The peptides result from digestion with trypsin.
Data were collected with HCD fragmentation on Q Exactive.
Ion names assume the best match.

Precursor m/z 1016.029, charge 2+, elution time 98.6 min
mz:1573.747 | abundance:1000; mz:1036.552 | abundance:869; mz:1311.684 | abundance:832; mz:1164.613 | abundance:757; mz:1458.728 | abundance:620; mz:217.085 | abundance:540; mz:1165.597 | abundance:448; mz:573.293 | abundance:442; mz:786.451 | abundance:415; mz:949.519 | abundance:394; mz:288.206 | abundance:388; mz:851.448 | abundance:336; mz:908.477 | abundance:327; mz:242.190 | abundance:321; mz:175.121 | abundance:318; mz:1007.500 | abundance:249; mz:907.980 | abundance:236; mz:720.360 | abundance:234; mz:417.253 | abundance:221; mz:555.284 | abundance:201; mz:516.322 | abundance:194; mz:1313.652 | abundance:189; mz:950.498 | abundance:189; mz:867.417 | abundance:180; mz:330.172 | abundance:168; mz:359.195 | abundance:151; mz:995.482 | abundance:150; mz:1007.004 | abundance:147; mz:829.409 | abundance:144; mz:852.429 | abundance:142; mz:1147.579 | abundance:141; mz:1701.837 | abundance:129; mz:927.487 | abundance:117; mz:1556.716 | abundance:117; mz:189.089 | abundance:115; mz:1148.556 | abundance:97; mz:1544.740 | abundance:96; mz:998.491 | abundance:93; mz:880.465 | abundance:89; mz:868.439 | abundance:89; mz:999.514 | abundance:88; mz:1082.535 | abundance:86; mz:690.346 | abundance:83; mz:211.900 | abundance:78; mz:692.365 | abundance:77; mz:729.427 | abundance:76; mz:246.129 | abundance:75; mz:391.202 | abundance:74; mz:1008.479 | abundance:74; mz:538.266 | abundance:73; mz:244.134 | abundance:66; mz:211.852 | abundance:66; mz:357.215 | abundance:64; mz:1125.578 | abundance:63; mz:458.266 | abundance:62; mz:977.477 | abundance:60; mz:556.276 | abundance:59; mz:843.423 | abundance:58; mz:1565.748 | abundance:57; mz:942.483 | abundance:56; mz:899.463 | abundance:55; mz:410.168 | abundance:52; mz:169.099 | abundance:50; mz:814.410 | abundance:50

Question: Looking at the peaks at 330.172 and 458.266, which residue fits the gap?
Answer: Observed difference: 128.094. Matching residue: lysine (K). Residue mass: 128.095.

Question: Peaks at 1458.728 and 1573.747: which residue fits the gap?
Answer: Taking the difference yields 115.019, in agreement with aspartate (D), residue mass 115.027.

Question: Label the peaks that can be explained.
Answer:
y1: 175.12
y2: 288.21
y3: 417.25
y4: 516.32
y6: 729.43
y7: 786.45
y8: 949.52
y9: 1036.55
y10: 1164.61
y11: 1311.68
y12: 1458.73
y13: 1573.75
y14: 1701.84
y14^2: 851.45
y15^2: 907.98
b2: 217.09
b3: 330.17
b4: 458.27
b5: 573.29
b6: 720.36
b7: 867.42
b8: 995.48
b9: 1082.54
y10-NH3: 1147.58
y13-NH3: 1556.72
y15-NH3^2: 899.46
b5-H2O: 555.28
b5-NH3: 556.28
b8-H2O: 977.48
a2: 189.09
a6: 692.37
precursor-H2O^2: 1007.00
precursor-NH3^2: 1007.50
LK internal: 242.19
LKD internal: 357.22
KDF internal: 391.20
y15^2+i: 908.48

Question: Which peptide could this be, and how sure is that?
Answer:
#1 SELKDFFQSYGNVVELR, very strong, 99%

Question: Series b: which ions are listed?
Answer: b2, b3, b4, b5, b6, b7, b8 and b9.

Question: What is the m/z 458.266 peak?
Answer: m/z 458.266 is assigned as b4, that is, the first 4 residues (SELK), charge 1+.

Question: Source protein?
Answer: Ras GTPase-activating protein-binding protein 1 (G3BP1, Q13283), residues 354 to 370.

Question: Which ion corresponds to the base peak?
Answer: Ion y13 is the peak at m/z 1573.747: the last 13 residues (DFFQSYGNVVELR), charge 1+.